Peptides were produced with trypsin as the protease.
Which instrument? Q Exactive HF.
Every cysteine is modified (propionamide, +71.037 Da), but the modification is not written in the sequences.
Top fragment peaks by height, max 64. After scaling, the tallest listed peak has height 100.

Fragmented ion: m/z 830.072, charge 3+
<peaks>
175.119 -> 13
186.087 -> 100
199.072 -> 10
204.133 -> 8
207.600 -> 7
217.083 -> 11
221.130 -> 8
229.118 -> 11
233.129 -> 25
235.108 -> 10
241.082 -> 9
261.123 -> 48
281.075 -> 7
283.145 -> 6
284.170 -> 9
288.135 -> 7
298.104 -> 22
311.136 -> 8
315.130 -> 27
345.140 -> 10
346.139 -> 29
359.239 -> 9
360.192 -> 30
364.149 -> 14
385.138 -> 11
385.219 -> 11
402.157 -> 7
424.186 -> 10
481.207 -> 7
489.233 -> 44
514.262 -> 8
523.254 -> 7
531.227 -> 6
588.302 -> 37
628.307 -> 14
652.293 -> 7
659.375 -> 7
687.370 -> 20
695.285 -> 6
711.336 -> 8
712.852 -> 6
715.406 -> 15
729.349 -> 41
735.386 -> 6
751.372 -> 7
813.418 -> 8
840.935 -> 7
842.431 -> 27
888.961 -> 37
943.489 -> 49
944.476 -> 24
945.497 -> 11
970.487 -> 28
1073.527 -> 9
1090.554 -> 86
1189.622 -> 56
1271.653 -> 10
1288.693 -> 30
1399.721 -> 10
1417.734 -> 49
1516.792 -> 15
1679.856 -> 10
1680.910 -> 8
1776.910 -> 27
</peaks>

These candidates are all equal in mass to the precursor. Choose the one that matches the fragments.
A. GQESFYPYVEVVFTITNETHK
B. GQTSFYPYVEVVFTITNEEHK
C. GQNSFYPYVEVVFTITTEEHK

A = GQESFYPYVEVVFTITNETHK. The matched b and y ions number 19 for A, 2 for B and 2 for C.

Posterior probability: 99%
Fragment assignments: y(2) = 284.17, y(3) = 385.22, y(4) = 514.26, y(5) = 628.31, y(6) = 729.35, y(7) = 842.43, y(8) = 943.49, y(9) = 1090.55, y(10) = 1189.62, y(11) = 1288.69, y(12) = 1417.73, y(13) = 1516.79, y(14) = 1679.86, y(15) = 1776.91, y(15)++ = 888.96, y(16)++ = 970.49, b(2) = 186.09, b(3) = 315.13, b(4) = 402.16, y(6)-H2O = 711.34, y(9)-NH3 = 1073.53, y(11)-NH3 = 1271.65, y(12)-H2O = 1399.72, b(3)-NH3 = 298.10, b(4)-NH3 = 385.14, b(5)-H2O = 531.23, ES-H2O internal = 199.07, ES internal = 217.08, VE internal = 229.12, YP-CO internal = 233.13, SF internal = 235.11, YP internal = 261.12, FY-CO internal = 283.15, FY internal = 311.14, QES internal = 345.14, ESF-H2O internal = 346.14, PYV internal = 360.19, ESF internal = 364.15, YPY internal = 424.19, PYVE internal = 489.23, YPYV internal = 523.25, PYVEV internal = 588.30, PYVEVV internal = 687.37